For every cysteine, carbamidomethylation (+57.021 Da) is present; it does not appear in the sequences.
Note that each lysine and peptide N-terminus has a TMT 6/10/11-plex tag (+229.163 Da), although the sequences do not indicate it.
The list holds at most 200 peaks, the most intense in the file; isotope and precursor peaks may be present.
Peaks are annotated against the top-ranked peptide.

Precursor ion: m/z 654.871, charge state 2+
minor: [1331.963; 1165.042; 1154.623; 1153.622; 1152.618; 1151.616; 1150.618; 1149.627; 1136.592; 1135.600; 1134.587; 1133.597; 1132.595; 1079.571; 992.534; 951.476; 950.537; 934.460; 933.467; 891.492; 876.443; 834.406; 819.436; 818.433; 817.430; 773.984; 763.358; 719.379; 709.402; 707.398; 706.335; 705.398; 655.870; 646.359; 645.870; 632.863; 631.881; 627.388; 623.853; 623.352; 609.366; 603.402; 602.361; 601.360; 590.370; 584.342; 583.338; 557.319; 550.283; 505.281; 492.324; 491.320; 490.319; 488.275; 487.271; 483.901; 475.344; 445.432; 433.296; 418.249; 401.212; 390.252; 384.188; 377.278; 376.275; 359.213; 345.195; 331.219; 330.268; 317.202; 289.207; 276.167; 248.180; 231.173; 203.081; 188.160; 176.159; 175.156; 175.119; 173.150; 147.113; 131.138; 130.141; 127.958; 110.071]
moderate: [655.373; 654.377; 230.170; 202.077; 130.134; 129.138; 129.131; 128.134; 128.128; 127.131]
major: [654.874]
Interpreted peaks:
  654.874 p++
  130.134 reporter ion
  129.138 reporter ion
  129.131 reporter ion
  128.134 reporter ion
  128.128 reporter ion
  655.373 p++ isotope
  127.131 reporter ion
  230.170 intact tag
  376.275 y1
  646.359 p-NH3++
  645.870 p-H2O++
  603.402 y4
  433.296 y2
  231.173 intact tag isotope
  130.141 reporter ion
  131.138 reporter ion
  876.443 b6
  763.358 b5
  655.870 p++ 2nd isotope
  317.202 b1
  891.492 y6
  377.278 y1 isotope
  933.467 b7
  418.249 b2
  992.534 y7
  706.335 b4
  550.283 a3
  289.207 a1
  390.252 a2
Sequences that fit:
  STCQGIGK - near certain, 98%
Modifications: only the fixed ones; Calculated monoisotopic mass: 1307.7273 Da; Bonds covered: 6 of 7; Source protein: Chaperone protein DnaJ (dnaJ, A0A1Z3VXR9); Location: 186-193; Precursor neutral mass: 1307.727 Da

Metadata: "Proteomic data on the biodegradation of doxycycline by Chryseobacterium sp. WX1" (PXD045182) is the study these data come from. The sample was taken from Chryseobacterium sp. P567. Experimental condition: strain: WX1; material: cells; time: 24 h; medium: doxycycline degradation medium. Proteolytic enzyme: trypsin. Note that the data were acquired on Orbitrap Exploris 480 with HCD fragmentation.